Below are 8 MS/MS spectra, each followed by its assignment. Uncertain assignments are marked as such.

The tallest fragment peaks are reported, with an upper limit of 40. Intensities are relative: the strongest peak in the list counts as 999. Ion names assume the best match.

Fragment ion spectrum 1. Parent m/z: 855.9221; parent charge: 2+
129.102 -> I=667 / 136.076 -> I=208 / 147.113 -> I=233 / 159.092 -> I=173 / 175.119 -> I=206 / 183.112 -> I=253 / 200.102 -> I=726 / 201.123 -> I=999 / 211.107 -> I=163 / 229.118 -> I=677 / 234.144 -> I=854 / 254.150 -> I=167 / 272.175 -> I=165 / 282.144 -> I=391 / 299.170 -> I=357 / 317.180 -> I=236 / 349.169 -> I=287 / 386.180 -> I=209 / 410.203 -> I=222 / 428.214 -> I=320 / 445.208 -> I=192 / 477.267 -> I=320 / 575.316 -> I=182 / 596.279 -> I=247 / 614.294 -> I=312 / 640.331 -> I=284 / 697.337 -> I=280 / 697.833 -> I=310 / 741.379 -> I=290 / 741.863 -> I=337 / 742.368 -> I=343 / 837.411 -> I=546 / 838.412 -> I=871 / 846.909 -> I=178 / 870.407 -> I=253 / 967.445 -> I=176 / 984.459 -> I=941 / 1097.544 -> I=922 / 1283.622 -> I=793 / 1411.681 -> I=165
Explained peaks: none
Best candidate: none found
Precursor neutral mass: 1709.830 Da

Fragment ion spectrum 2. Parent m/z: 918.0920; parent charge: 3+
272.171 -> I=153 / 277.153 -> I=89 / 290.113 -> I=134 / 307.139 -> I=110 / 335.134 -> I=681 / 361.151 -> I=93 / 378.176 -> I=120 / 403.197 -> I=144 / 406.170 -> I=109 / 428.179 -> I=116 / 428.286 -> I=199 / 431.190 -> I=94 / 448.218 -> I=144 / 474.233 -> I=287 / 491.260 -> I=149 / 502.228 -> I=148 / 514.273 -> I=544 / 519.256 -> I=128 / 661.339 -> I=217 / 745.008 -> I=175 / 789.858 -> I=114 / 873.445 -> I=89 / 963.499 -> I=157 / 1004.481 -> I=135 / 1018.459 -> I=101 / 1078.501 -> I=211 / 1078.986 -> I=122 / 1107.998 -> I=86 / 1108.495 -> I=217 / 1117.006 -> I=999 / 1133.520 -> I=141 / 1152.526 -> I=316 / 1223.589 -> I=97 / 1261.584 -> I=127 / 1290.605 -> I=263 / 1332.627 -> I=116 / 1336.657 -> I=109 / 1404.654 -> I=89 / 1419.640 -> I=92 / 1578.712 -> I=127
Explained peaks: none
Best candidate: none found
Precursor neutral mass: 2751.254 Da

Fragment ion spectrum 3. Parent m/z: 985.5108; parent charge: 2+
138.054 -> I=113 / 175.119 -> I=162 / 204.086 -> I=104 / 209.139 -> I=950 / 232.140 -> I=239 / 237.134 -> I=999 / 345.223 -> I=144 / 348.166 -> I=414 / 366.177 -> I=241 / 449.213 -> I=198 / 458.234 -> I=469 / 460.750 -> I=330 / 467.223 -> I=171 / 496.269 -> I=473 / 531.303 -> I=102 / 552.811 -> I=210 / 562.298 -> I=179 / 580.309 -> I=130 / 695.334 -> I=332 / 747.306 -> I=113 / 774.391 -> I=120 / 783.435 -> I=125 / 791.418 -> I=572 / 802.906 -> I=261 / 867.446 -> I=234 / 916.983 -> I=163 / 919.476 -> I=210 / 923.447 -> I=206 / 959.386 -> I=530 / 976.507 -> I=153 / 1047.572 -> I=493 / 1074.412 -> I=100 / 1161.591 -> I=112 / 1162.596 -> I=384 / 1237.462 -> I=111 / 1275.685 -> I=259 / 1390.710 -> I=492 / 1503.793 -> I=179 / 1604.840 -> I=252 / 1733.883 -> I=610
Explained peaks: none
Best candidate: unassigned
Precursor neutral mass: 1969.007 Da

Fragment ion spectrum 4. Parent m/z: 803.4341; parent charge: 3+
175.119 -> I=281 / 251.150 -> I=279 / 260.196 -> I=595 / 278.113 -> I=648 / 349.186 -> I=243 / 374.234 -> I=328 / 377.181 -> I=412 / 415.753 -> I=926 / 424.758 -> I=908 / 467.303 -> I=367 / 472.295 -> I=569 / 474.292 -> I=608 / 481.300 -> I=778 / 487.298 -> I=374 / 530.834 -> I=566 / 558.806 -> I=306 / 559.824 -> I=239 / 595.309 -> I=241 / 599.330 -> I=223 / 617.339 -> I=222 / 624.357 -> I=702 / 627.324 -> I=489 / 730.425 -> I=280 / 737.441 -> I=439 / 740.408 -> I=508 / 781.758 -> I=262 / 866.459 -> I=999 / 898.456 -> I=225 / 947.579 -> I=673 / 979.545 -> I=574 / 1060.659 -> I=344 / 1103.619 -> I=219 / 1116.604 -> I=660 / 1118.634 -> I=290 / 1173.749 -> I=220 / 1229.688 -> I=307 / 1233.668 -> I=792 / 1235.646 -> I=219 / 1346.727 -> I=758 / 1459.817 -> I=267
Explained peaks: none
Best candidate: no reliable match
Precursor neutral mass: 2407.280 Da

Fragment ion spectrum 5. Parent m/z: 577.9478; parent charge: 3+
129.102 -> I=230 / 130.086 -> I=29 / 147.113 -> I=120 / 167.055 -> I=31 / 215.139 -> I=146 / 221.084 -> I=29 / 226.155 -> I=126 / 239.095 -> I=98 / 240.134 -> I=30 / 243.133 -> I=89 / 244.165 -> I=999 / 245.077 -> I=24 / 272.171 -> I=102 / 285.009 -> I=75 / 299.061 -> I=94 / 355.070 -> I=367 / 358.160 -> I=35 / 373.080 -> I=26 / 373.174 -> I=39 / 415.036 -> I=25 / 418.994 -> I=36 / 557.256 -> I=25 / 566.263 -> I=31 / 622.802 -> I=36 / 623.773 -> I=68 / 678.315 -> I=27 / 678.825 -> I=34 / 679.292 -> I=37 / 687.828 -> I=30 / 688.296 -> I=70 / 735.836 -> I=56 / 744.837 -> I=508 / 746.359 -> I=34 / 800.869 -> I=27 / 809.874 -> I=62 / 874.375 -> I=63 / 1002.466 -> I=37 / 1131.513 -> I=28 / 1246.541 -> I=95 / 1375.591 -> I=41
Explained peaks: none
Best candidate: none found
Precursor neutral mass: 1730.822 Da

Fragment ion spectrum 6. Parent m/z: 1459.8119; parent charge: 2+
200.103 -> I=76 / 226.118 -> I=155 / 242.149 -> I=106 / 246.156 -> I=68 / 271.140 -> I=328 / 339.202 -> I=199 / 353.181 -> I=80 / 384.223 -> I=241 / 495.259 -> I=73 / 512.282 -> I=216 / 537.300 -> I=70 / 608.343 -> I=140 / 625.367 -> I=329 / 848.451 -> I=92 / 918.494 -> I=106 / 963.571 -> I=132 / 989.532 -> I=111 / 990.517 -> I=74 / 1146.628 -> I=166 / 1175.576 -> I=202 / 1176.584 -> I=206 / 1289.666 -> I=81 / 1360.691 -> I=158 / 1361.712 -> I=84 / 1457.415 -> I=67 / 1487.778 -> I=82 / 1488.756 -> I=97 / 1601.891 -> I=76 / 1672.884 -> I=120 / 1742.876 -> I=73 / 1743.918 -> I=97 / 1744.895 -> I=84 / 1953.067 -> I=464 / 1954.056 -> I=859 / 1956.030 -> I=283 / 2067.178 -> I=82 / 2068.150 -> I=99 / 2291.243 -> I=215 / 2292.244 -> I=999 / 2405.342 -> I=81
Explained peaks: none
Best candidate: not identified
Precursor neutral mass: 2917.609 Da

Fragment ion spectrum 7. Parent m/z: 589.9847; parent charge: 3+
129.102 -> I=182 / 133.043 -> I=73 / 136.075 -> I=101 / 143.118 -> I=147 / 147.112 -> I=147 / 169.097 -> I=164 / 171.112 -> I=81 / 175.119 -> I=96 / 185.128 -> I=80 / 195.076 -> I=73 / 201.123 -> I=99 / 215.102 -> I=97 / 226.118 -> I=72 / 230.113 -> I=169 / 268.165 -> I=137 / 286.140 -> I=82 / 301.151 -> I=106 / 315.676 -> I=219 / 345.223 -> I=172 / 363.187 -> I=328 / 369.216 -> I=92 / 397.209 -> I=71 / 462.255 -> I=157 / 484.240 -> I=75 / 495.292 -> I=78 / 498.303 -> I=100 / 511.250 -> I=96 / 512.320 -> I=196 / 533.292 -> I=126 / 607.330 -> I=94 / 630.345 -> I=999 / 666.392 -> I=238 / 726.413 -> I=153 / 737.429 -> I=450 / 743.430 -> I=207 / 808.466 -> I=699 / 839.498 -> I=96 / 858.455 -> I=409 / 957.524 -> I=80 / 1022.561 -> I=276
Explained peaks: none
Best candidate: unknown
Precursor neutral mass: 1766.932 Da

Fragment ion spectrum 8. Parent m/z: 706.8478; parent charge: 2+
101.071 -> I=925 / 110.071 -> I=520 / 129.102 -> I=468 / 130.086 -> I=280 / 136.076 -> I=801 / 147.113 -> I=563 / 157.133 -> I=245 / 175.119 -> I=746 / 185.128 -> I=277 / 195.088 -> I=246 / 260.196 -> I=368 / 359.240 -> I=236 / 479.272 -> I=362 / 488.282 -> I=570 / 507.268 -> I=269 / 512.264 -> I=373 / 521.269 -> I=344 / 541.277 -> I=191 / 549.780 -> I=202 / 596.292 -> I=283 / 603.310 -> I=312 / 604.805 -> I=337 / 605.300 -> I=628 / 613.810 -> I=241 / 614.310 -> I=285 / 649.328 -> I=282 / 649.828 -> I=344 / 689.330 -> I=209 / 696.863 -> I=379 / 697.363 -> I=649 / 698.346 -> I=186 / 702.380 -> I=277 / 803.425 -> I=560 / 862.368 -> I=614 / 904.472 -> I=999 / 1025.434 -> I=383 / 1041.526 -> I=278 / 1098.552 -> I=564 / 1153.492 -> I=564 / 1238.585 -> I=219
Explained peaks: none
Best candidate: unidentified
Precursor neutral mass: 1411.681 Da

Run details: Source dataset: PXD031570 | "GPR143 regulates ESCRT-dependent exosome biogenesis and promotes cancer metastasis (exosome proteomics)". Species of origin: Homo sapiens. Mass spectrometer: Q Exactive.